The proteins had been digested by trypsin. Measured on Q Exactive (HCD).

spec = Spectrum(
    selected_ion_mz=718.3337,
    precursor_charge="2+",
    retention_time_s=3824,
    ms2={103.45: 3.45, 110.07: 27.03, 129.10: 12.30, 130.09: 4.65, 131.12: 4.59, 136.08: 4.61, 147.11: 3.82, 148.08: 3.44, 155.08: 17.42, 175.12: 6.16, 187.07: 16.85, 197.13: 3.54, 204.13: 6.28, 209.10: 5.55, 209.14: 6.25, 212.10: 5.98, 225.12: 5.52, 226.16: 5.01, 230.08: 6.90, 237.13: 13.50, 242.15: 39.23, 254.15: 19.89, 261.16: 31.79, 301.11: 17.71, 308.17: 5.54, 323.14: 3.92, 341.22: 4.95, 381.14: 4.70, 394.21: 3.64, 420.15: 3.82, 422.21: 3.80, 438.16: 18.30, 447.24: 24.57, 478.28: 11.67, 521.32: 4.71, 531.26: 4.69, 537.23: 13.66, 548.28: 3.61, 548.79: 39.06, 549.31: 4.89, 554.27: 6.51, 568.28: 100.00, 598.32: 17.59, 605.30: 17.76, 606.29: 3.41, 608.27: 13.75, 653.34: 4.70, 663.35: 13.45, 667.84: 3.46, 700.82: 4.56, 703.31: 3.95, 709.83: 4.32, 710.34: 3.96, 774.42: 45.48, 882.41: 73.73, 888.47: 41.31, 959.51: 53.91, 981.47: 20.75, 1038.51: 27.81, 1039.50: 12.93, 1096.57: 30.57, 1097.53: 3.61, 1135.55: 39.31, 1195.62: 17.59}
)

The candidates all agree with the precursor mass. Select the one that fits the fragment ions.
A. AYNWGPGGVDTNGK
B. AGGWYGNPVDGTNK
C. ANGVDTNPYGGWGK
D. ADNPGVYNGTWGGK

ADNPGVYNGTWGGK, choice D. Ion types: b and y; matched: 2 for A, 2 for B, 3 for C and 14 for D.

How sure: 0.99
Identified fragments:
- y1, 147.11
- y2, 204.13
- y3, 261.16
- y4, 447.24
- y5, 548.28
- y6, 605.30
- y8, 882.41
- y9, 981.47
- y10, 1038.51
- y11, 1135.55
- y11(2+), 568.28
- b2, 187.07
- b3, 301.11
- b6, 554.27
- y1-H2O, 129.10
- y1-NH3, 130.09
- y5-NH3, 531.26
- b4-NH3, 381.14
- b5-NH3, 438.16
- b6-NH3, 537.23
- p-NH3(2+), 709.83
- int PG, 155.08
- int NP, 212.10
- int DN, 230.08
- int PGV, 254.15
- imm Y, 136.08
Likely also present: IQVHANPFLQNR (2+), giving y1 175.12, b2 242.15, b3 341.22, b4 478.28, b6 663.35, y6 774.42, y7 888.47, y8 959.51, y9 1096.57